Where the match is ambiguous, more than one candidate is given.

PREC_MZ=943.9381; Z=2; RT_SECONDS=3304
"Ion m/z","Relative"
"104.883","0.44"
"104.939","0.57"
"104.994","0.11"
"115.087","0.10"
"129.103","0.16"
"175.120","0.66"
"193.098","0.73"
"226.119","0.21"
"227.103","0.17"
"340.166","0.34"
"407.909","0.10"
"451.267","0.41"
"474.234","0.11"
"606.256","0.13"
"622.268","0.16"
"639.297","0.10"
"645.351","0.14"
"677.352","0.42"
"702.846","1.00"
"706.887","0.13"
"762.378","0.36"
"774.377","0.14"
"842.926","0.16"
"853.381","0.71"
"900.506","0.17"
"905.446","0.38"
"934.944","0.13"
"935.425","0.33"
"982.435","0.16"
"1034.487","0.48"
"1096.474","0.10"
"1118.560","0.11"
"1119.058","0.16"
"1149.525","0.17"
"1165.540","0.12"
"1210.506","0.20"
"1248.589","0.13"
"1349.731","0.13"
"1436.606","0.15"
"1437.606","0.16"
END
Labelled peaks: [(175.120, "y1"), (193.098, "a1"), (227.103, "int(PE)"), (340.166, "a2"), (451.267, "y3"), (622.268, "b4-NH3"), (639.297, "b4"), (677.352, "y5"), (702.846, "y11 2+"), (774.377, "y6-NH3"), (853.381, "b6"), (905.446, "y7"), (934.944, "parent-H2O 2+"), (935.425, "parent-NH3 2+"), (982.435, "b7"), (1034.487, "y8"), (1096.474, "b8"), (1149.525, "y9"), (1210.506, "b9"), (1248.589, "y10"), (1436.606, "b11"), (1437.606, "b11 M+1")]
First choice: [Carbamidomethyl]-YFDRVDENNPEYLR [likely] / YFD[Carbamidomethyl]RVDENNPEYLR [long shot]

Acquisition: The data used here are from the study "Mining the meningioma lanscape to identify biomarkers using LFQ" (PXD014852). The sample material stems from Homo sapiens. Label-free global proteomics of surgically resected meningioma tissue and non-tumor controls (dura and arachnoid mater) from individual patients, analysed by WHO grade and radiological parameters to find prognostic markers. This deposit contains a single run from a meningioma tissue sample. Sample details: material: brain tumor tissue; clinical group: meningioma. Protease: trypsin. Precursors were fragmented using HCD; instrument: Q Exactive.